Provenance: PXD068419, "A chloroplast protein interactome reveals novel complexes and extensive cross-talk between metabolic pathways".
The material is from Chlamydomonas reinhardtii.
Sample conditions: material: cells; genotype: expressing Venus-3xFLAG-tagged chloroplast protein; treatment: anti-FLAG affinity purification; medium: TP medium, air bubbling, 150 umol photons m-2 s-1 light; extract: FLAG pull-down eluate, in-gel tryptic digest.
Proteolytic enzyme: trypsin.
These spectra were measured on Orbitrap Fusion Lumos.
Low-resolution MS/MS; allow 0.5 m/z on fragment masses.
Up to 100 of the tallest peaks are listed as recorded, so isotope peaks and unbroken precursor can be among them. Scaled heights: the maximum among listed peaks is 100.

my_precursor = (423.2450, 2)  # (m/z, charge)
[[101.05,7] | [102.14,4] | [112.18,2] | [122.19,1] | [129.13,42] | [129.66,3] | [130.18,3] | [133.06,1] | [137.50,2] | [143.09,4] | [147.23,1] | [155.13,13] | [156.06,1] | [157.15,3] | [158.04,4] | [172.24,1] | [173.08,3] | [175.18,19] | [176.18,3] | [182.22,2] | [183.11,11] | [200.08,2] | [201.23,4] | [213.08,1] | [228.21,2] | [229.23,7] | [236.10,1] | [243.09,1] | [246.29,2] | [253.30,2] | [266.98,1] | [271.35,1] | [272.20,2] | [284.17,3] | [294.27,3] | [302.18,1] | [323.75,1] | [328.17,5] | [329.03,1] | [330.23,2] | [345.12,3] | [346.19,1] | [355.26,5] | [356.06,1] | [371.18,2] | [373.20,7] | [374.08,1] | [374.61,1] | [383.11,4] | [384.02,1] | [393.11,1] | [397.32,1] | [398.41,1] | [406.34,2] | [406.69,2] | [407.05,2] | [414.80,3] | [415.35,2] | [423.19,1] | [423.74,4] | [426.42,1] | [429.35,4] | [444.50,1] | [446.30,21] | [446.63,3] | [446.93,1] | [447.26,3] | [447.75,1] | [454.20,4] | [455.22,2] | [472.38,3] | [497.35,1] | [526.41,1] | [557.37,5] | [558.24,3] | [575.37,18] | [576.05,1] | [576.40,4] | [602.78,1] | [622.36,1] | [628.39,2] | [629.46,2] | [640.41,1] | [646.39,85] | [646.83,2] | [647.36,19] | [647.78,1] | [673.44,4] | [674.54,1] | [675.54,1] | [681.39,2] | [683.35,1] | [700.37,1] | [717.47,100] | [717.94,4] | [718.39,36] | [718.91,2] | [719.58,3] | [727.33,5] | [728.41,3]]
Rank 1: KAAETVAR (firm)
Modified residues: none
Chemical formula: C35H64N12O12
Calculated monoisotopic mass: 844.4767 Da
Backbone bonds with an ion: 6 of 7
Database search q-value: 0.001
Precursor neutral mass: 844.475 Da
Stretches of unproven order: T5-V6
Peak annotations:
a(1): 101.05
y(1)-H2O: 157.15
y(1): 175.18
b(2)-H2O: 182.22
b(2)-NH3: 183.11
y(2)-NH3: 229.23
y(2): 246.29
y(4)-NH3: 429.35
y(4): 446.30
y(5)-H2O: 557.37
y(5): 575.37
y(6)-H2O: 628.39
y(6): 646.39
y(7): 717.47